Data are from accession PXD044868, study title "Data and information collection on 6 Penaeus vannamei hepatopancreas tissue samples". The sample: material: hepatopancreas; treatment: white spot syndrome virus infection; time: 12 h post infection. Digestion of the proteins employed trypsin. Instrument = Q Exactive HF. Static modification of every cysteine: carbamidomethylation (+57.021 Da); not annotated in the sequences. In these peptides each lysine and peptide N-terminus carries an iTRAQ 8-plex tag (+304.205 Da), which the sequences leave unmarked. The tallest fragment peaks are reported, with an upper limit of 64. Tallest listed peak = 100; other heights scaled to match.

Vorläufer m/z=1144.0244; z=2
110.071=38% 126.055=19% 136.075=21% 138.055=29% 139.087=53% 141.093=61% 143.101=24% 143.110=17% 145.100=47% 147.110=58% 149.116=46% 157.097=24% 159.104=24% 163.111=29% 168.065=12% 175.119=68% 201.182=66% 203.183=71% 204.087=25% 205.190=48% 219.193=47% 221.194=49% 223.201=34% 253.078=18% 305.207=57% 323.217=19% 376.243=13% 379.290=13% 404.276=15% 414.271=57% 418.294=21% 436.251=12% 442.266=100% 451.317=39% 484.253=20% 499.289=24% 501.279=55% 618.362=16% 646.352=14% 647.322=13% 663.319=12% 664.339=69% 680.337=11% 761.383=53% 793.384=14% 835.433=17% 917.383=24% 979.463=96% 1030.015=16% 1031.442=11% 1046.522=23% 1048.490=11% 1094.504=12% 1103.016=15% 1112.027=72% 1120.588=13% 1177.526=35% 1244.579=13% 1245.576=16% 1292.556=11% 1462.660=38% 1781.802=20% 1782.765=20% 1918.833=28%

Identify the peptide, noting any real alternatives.
* HGFDGLDM[+15.9949]DWEYPTQR: 99%

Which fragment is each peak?
175.119 -> y1, 501.279 -> y4, 664.339 -> y5, 793.384 -> y6, 979.463 -> y7, 1094.504 -> y8, 442.266 -> b1, 499.289 -> b2, 646.352 -> b3, 761.383 -> b4, 1046.522 -> b7, 484.253 -> y4-NH3, 647.322 -> y5-NH3, 1177.526 -> y9-CH4SO, 1292.556 -> y10-CH4SO, 1462.660 -> y12-CH4SO, 1244.579 -> b9-CH4SO, 414.271 -> a1, 618.362 -> a3, 1112.027 -> p-CH4SO++, 110.071 -> immonium H, 136.075 -> immonium Y, 1245.576 -> b9-CH4SO M+1

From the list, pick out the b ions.
b1, b2, b3, b4 and b7.

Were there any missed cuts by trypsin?
None present.

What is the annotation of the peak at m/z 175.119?
m/z 175.119 represents y1, namely the last residue (R), charge 1+.

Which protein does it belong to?
Chitinase (C7M84_014271, A0A423STZ3), residues 166 to 181; number of other genes with the same peptide: 7.